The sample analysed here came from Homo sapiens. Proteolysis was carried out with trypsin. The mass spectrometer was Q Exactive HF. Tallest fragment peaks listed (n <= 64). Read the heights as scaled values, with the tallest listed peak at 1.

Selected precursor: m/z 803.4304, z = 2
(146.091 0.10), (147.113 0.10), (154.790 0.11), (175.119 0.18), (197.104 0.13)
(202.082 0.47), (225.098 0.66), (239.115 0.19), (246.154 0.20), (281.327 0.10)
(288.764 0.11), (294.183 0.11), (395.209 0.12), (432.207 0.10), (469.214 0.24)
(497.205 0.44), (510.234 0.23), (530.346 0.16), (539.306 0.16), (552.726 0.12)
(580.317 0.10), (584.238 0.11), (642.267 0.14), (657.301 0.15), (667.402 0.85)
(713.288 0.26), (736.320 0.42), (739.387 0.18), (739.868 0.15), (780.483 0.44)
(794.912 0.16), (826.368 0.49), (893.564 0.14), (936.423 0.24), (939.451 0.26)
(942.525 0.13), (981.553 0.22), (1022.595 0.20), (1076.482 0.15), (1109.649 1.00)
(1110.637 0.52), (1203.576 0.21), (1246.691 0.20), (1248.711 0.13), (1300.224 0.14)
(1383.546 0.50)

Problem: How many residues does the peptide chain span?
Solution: 15 residues.

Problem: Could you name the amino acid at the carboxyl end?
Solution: Lysine (K)

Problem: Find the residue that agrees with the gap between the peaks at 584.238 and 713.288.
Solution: The match is glutamate (E): gap 129.050, residue mass 129.043.

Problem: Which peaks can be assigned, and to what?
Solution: [(147.113, "y1 +K"), (530.346, "y4 +NLR"), (667.402, "y5 +H"), (780.483, "y6 +I"), (893.564, "y7 +L"), (1022.595, "y8 +E"), (1109.649, "y9 +S"), (1246.691, "y10 +H"), (202.082, "b3 +SGG"), (497.205, "b6 +ASH"), (584.238, "b7 +S"), (713.288, "b8 +E"), (826.368, "b9 +L"), (939.451, "b10 +I"), (469.214, "a6"), (794.912, "parent-NH3²⁺"), (197.104, "int(SH-CO)"), (225.098, "int(SH)")]

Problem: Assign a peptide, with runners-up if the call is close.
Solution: SGGASHSELIHNLRK
Match confidence: 0.99

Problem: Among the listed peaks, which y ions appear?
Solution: y1, y4, y5, y6, y7, y8, y9 and y10.

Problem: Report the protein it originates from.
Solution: Protein-L-isoaspartate(D-aspartate) O-methyltransferase (PCMT1, P22061), residues 5 to 19.

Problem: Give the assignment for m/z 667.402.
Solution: The ion y5 accounts for m/z 667.402: the last 5 residues (HNLRK), charge 1+.